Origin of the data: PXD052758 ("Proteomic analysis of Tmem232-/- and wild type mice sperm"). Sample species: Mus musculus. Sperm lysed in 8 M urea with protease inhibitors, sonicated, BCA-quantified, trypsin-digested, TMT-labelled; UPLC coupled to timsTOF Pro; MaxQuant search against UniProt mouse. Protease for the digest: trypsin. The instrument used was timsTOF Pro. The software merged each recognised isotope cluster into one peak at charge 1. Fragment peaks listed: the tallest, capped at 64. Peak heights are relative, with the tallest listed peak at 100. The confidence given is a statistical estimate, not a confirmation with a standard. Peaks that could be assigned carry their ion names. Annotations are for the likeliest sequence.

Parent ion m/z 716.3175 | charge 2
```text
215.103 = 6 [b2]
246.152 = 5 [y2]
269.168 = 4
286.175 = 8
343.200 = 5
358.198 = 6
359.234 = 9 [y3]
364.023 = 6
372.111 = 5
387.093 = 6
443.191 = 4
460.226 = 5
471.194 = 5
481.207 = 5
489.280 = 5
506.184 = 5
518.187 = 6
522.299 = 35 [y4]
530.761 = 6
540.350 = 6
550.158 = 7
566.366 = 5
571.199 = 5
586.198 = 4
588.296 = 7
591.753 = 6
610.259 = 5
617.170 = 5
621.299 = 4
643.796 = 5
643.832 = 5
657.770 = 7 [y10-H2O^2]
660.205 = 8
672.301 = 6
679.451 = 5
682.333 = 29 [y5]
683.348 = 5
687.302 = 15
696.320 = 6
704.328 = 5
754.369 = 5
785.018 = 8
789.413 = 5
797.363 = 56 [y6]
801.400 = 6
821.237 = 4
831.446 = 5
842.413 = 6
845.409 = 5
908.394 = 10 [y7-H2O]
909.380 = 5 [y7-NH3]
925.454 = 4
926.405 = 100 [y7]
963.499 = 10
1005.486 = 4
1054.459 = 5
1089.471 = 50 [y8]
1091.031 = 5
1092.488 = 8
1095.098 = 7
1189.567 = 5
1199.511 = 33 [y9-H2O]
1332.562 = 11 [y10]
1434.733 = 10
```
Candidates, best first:
  VDQYEDC(+57.02)YLAR - 0.99
Formula: C61H90N16O22S | Theoretical neutral mass: 1430.6136 Da | Error: +4.8 ppm | Share of listed intensity explained: 55% | Cleavages seen: 9 of 10 | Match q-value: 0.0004 | Species: Mus musculus | Observed mass: 1430.620 Da | Peptide ends: one end was not made by the enzyme | Residues whose order the peaks leave open: A10-R11